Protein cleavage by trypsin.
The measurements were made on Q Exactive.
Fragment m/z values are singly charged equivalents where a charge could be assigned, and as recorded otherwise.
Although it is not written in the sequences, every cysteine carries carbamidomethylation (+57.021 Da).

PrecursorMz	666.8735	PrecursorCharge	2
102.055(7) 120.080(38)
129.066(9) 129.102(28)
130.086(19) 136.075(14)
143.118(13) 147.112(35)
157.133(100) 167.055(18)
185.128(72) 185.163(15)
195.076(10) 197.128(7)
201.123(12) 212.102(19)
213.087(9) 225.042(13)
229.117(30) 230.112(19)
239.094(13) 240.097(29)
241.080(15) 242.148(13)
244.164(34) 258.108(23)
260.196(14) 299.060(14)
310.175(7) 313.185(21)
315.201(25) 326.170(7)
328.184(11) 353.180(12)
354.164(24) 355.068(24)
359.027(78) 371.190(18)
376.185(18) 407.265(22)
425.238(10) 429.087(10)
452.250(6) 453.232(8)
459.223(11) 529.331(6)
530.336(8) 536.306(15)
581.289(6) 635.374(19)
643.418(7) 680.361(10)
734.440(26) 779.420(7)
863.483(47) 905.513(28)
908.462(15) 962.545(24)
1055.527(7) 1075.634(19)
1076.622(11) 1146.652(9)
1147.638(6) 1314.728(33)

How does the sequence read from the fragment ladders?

Precursor neutral mass is 1331.732 Da (m/z 666.8735, charge state 2+).

y series read C-terminus first; origin at water plus a proton (19.018):
y1 147.112: +128.094 = K
y2 260.196: +113.084 = L/I
y3 407.265: +147.069 = F
y4 536.306: +129.041 = E
y5 635.374: +99.068 = V
y6 734.440: +99.066 = V
y7 863.483: +129.043 = E
y8 962.545: +99.062 = V
y9 1075.634: +113.089 = L/I
The whole peptide (MH+) lies 257.11 above the last y ion, matching a mass that would fit A + W, or E + Q

b series, reading in from the N-terminus, initial value a proton (1.007):
b2 258.108: +257.101 = a mass that would fit A + W, or C(+57.02) + P, or E + Q
b3 371.190: +113.082 = L/I

Sequence with mass gaps: [257.101]LVEVVEFLK. I and L are not distinguished.

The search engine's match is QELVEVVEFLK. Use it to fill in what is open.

Gap 257.101 -> QE (257.101)
Total: 1331.734 Da calculated, 1331.732 Da from the precursor.

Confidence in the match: 0.99
Fragment annotation:
| m/z | ion |
|---|---|
| 147.112 | y1 |
| 260.196 | y2 |
| 407.265 | y3 |
| 536.306 | y4 |
| 635.374 | y5 |
| 734.440 | y6 |
| 863.483 | y7 |
| 962.545 | y8 |
| 1075.634 | y9 |
| 258.108 | b2 |
| 371.190 | b3 |
| 129.102 | y1-H2O |
| 130.086 | y1-NH3 |
| 240.097 | b2-H2O |
| 241.080 | b2-NH3 |
| 353.180 | b3-H2O |
| 354.164 | b3-NH3 |
| 452.250 | b4-H2O |
| 453.232 | b4-NH3 |
| 581.289 | b5-H2O |
| 680.361 | b6-H2O |
| 779.420 | b7-H2O |
| 908.462 | b8-H2O |
| 1055.527 | b9-H2O |
| 230.112 | a2 |
| 310.175 | int(VEV-H2O) |
| 328.184 | int(VEV) |
| 376.185 | int(VEF) |
| 102.055 | immonium E |
| 120.080 | immonium F |